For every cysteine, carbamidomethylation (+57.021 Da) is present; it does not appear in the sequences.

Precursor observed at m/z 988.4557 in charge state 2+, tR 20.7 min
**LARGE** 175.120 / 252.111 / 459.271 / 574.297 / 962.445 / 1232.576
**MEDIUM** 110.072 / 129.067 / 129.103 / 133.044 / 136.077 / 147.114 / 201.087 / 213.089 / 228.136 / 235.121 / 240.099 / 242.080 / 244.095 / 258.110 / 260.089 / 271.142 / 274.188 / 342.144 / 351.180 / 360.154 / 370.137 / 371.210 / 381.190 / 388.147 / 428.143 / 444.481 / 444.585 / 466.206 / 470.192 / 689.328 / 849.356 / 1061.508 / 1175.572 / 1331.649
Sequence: GSDGAEQVGNVLCDDANVR (near certain)
Mods: only the fixed ones; Monoisotopic mass: 1974.8701 Da; Explained intensity: 69%; Bonds covered: 12 of 18; Measured neutral mass: 1974.897 Da
Ion assignments: 129.067 -> internal-GA; 133.044 -> immonium C(cam); 175.120 -> y1; 201.087 -> internal-AE; 228.136 -> internal-QV; 240.099 -> internal-EQ-18; 242.080 -> b3-18; 244.095 -> internal-DGA; 258.110 -> internal-EQ; 260.089 -> b3; 271.142 -> internal-VGN; 274.188 -> y2; 360.154 -> a5; 370.137 -> b5-18; 371.210 -> y3-17; 388.147 -> b5; 459.271 -> y4; 574.297 -> y5; 689.328 -> y6; 849.356 -> y7; 962.445 -> y8; 1061.508 -> y9; 1232.576 -> y11; 1331.649 -> y12

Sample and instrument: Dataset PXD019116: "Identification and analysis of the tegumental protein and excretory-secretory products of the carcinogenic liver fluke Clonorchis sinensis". Species in the dataset: Rattus norvegicus and Clonorchis sinensis. Proteome characterisation of adult Clonorchis sinensis liver flukes, a carcinogenic parasite, to find excretory-secretory products, tegument proteins and outer surface proteins. Three fractions were each analysed once: 6-h culture supernatant, sequentially extracted tegument, and surface-biotinylated proteins purified by streptavidin. Experimental condition: time: adult stage. Proteolysis: trypsin. Instrument | LTQ Orbitrap Elite.